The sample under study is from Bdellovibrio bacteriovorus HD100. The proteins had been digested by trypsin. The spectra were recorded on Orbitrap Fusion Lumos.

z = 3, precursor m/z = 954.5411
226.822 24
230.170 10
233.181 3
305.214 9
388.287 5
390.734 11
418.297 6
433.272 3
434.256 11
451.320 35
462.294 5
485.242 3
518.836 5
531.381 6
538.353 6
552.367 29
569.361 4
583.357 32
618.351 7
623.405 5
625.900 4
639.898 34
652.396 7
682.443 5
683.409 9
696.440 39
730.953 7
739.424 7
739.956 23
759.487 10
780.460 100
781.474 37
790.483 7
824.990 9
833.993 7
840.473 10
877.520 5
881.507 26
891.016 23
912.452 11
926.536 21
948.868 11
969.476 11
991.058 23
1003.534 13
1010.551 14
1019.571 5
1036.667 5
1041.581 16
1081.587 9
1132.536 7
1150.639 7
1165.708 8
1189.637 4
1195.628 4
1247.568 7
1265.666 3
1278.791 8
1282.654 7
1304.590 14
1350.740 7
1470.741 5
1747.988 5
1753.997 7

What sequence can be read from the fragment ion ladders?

The neutral mass of the precursor (m/z 954.5411, 3+) is 2860.601 Da.

y ions, from the C-terminus, starting at water plus a proton (19.018):
y1 451.320: +432.302 = K(+304.21)
y2 552.367: +101.047 = T
y3 683.409: +131.042 = M
y4 780.460: +97.051 = P
y5 881.507: +101.047 = T
y6 1010.551: +129.044 = E
y7 1081.587: +71.036 = A
y8 1195.628: +114.041 = N
y9 1282.654: +87.026 = S
y11 1470.741: +188.087 = a gap consistent with S + T
Difference between MH+ and the last y ion: 1390.87 = a gap (residues unknown)

From the N-terminus, the b series, with one proton (1.007) as its origin:
b1 434.256: +433.249 = E with the terminal +304.21
b? 1036.667: +602.411 = a gap (residues unknown)
b? 1165.708: +129.041 = E
b? 1278.791: +113.083 = L/I

Joining the ladders at b 1278.791 and y 1470.741: 113.08 = L/I

Combined: (+304.21)-E{602.411}ELL{188.087}SNAETPMTK(+304.21). These steps give only the mass of each gap. Leu and Ile weigh the same, so both are written L.

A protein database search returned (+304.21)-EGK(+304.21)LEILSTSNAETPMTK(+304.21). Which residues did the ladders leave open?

602.411 = GK(+304.21)L (calculated 602.408)
188.087 = ST (calculated 188.080)
Calculated mass 2860.604 Da; observed 2860.601 Da.

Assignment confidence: 0.99
Peak labels: 451.320 y1 | 552.367 y2 | 683.409 y3 | 780.460 y4 | 390.734 y4^2 | 881.507 y5 | 1010.551 y6 | 1081.587 y7 | 1195.628 y8 | 1282.654 y9 | 1470.741 y11 | 434.256 b1 | 462.294 b3^2 | 1036.667 b4 | 518.836 b4^2 | 1165.708 b5 | 583.357 b5^2 | 1278.791 b6 | 639.898 b6^2 | 696.440 b7^2 | 739.956 b8^2 | 790.483 b9^2 | 833.993 b10^2 | 891.016 b11^2 | 926.536 b12^2 | 991.058 b13^2 | 1041.581 b14^2 | 730.953 b8-18^2 | 781.474 b9-18^2 | 824.990 b10-18^2 | 948.868 precursor-17^3 | 305.214 cleaved tag